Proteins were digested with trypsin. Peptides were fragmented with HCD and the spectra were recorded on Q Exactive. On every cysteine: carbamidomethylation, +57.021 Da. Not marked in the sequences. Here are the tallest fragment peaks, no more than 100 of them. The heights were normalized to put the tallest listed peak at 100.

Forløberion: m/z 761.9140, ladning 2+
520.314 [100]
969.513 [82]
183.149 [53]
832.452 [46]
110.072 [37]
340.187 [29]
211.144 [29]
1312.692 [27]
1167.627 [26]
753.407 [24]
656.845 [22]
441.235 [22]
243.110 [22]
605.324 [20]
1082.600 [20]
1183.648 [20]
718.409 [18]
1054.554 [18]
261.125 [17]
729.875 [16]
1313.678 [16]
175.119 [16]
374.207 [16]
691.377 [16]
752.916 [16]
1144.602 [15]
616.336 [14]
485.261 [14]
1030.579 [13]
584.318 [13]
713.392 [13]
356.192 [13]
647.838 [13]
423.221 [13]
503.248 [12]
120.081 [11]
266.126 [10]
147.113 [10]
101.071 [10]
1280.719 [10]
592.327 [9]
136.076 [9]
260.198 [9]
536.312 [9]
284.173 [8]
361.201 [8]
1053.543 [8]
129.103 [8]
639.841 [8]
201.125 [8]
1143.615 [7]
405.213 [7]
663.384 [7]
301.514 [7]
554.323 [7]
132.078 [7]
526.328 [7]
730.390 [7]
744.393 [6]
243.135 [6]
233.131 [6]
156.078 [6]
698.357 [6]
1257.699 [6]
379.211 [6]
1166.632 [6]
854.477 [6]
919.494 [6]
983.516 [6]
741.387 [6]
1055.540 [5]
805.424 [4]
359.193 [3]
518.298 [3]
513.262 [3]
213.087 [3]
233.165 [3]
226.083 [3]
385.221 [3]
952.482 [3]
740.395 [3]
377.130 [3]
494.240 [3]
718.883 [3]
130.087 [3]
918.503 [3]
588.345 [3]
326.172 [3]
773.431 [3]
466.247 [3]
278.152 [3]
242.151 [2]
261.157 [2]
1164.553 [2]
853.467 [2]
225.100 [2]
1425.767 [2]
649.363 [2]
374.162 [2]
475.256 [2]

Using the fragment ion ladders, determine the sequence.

With a charge of 2+, the precursor at m/z 761.9140 amounts to 1521.813 Da as a neutral molecule.

y ions: C-terminus first, starting mass water plus a proton (19.018):
y1 175.119: +156.101 = R
y3 405.213: +230.094 = perhaps E + T, or M + V (order unknown)
y4 518.298: +113.085 = L/I
y5 605.324: +87.026 = S
y6 718.409: +113.085 = L/I
y7 832.452: +114.043 = N
y8 969.513: +137.061 = H
y9 1082.600: +113.087 = L/I
y10 1183.648: +101.048 = T
y11 1312.692: +129.044 = E
y12 1425.767: +113.075 = L/I
Taking the last y ion from MH+ leaves 97.05 = P

Starting from a proton (1.007), the b series reads from the N-terminus:
b2 211.144: +210.137 = perhaps L/I + P (order unknown)
b3 340.187: +129.043 = E
b4 441.235: +101.048 = T
b5 554.323: +113.088 = L/I
b6 691.377: +137.054 = H
b7 805.424: +114.047 = N
b8 918.503: +113.079 = L/I

The steps fix PLETLHNLSL[230.094]R, where a mass stands for residues that they leave open. Mass does not tell L from I, so L stands for either.

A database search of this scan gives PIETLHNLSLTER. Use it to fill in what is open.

230.094 = TE (calculated 230.090)
Total: 1521.815 Da calculated, 1521.813 Da from the precursor.

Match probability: 99%
Peak assignments: 969.51 y8; 183.15 a2; 832.45 y7; 110.07 imm. H; 340.19 b3; 211.14 b2; 1312.69 y11; 753.41 prec-NH3++; 656.85 y11++; 441.24 b4; 605.32 y5; 1082.60 y9; 1183.65 y10; 718.41 y6; 175.12 y1; 691.38 b6; 752.92 prec-H2O++; 485.26 y8++; 713.39 y12++; 647.84 y11-H2O++; 423.22 b4-H2O; 592.33 y10++; 536.31 b5-H2O; 201.13 internal LS; 405.21 y3; 663.38 a6; 554.32 b5; 526.33 a5; 243.14 internal IE; 1166.63 y10-NH3; 805.42 b7; 518.30 y4; 952.48 y8-NH3; 918.50 b8; 1425.77 y12